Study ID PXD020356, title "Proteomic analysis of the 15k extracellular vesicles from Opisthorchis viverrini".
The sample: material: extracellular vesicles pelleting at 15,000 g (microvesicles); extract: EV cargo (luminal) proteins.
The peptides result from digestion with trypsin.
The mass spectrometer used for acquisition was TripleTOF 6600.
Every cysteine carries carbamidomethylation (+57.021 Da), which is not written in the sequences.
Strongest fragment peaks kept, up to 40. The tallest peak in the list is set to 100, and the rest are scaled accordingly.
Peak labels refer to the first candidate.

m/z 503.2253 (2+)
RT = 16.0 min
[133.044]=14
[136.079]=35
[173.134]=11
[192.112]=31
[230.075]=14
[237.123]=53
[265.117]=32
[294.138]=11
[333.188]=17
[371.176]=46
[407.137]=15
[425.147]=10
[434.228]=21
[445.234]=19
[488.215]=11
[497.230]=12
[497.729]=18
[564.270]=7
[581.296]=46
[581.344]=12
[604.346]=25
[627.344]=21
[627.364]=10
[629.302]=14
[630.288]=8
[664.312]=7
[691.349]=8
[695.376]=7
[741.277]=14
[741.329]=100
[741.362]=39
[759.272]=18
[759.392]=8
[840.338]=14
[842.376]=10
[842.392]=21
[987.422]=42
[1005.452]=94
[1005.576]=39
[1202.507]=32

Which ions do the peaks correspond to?
mz,ion
333.188,y3 +ASR
434.228,y4 +T
581.296,y5 +F
741.329,y6 +C
371.176,y6 2+
842.376,y7 +T
265.117,b2 +YT
425.147,b3 +C
564.270,y5-NH3
407.137,b3-H2O
237.123,a2

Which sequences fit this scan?
#1 YTCFTASR (high)

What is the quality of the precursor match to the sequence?
The error is -2.5 ppm, given a calculated m/z of 503.2266.

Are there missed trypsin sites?
None were missed.